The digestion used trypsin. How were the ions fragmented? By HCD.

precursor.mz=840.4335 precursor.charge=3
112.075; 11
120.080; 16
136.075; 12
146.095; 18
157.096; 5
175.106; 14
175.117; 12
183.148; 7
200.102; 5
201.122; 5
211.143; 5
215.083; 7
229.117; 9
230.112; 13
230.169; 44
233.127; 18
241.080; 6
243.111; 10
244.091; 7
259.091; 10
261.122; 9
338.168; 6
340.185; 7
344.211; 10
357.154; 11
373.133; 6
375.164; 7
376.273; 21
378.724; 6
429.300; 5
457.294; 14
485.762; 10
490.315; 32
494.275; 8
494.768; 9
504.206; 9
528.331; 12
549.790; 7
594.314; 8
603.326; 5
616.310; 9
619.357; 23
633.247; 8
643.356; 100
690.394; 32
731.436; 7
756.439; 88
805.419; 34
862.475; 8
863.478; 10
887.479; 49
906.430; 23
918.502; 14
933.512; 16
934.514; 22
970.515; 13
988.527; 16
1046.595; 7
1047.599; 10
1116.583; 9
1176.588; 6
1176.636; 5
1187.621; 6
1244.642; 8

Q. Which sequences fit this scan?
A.
  (tmt)-NIADLMTQAGVEELDAENK(tmt): 99%

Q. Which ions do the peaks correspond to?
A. 157.096 is internal GV; 200.102 is internal QA; 201.122 is internal DL-CO; 229.117 is internal DL; 230.112 is internal TQ; 230.169 is whole tag; 241.080 is internal EE-H2O; 244.091 is internal EN; 259.091 is internal EE; 344.211 is b(1)+; 376.273 is y(1)+; 429.300 is a(2)+; 457.294 is b(2)+; 490.315 is y(2)+; 528.331 is b(3)+; 619.357 is y(3)+; 643.356 is b(4)+; 690.394 is y(4)+; 756.439 is b(5)+; 805.419 is y(5)+; 887.479 is b(6)+; 918.502 is y(6)+; 970.515 is b(7)-H2O+; 988.527 is b(7)+; 1116.583 is b(8)+; 1176.588 is y(8)+; 1187.621 is b(9)+; 1244.642 is b(10)+

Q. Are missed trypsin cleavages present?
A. No missed cleavages.